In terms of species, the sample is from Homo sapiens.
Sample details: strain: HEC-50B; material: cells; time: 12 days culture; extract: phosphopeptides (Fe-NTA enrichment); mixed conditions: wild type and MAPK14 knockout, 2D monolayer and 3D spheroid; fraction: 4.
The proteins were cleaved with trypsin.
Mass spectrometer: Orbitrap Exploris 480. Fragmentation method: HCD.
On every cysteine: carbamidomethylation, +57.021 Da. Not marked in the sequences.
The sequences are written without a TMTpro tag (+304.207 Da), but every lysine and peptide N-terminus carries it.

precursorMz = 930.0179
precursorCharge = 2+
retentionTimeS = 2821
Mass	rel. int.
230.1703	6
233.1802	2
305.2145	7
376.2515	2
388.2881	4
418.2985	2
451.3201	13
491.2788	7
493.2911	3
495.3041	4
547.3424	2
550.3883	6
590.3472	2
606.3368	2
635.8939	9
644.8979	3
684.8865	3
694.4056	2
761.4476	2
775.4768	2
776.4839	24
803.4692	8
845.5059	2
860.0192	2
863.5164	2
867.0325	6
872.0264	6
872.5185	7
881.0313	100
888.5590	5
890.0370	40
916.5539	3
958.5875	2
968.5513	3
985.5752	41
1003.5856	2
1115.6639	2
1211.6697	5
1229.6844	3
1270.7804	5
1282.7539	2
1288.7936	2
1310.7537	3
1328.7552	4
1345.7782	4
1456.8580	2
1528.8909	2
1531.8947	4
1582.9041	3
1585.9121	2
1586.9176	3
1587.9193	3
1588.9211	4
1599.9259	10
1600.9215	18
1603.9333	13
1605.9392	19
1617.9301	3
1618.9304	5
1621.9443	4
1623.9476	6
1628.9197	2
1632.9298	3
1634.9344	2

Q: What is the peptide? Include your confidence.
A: ADVGRLS(ph)PEVK, 0.99

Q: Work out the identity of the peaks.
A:
| m/z | ion |
|---|---|
| 451.3201 | y1+ |
| 550.3883 | y2+ |
| 776.4839 | y4+ |
| 684.8865 | y9++ |
| 376.2515 | b1+ |
| 491.2788 | b2+ |
| 590.3472 | b3+ |
| 803.4692 | b5+ |
| 916.5539 | b6+ |
| 845.5059 | y5-H3PO4+ |
| 958.5875 | y6-H3PO4+ |
| 1270.7804 | y9-H3PO4+ |
| 635.8939 | y9-H3PO4++ |
| 985.5752 | b7-H3PO4+ |
| 493.2911 | b7-H3PO4++ |
| 1211.6697 | b9-H3PO4+ |
| 606.3368 | b9-H3PO4++ |
| 775.4768 | a5+ |
| 888.5590 | a6+ |
| 881.0313 | prec-H3PO4++ |
| 305.2145 | whole tag |

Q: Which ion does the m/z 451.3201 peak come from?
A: The ion at m/z 451.3201 is y1+, corresponding to the last residue (K), charge 1+.

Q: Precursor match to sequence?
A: The calculated m/z is 930.0178, so the error is +0.1 ppm.

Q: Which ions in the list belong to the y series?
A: y1, y2, y4 and y9.

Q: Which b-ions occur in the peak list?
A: b1, b2, b3, b5 and b6.